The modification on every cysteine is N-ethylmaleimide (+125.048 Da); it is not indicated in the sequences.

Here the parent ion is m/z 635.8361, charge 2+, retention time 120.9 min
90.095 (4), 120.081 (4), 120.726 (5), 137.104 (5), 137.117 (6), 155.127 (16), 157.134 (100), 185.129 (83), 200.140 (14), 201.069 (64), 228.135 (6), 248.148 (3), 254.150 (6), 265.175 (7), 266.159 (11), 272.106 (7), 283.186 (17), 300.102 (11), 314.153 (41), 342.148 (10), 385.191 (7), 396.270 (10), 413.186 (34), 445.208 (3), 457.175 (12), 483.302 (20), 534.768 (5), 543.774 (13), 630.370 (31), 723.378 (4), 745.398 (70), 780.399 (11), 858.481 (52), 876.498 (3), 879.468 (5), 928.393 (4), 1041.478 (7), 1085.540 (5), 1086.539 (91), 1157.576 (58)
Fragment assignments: 157.134 [a2], 1086.539 [y8], 185.129 [b2], 745.398 [y6], 1157.576 [y9], 858.481 [y7], 314.153 [CL-CO internal], 413.186 [b3], 630.370 [y5], 483.302 [y4], 283.186 [y2], 155.127 [y1], 543.774 [y8(2+)], 457.175 [CLD internal], 266.159 [y2-NH3], 300.102 [AC internal], 396.270 [y3], 342.148 [CL internal], 385.191 [a3], 272.106 [AC-CO internal], 265.175 [y2-H2O], 137.117 [y1-H2O], 534.768 [y8-H2O(2+)], 120.081 [imm F]
Call: IACLDFSLQK(+8.01)
Confidence: near certain, 99%
Modifications: a heavy SILAC label on K10; Calculated mass: 1269.6519 Da; Matched intensity: 83%; Bonds covered: 9 of 9; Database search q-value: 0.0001

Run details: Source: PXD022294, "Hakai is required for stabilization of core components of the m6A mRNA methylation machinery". The sample was obtained from Drosophila melanogaster. Experimental condition: strain: S2R+; material: cells; silac mix: Hakai knockdown (heavy) vs lacZ control knockdown (light), forward. The proteins were cleaved with trypsin. The instrument was Q Exactive Plus, and the fragmentation method was HCD.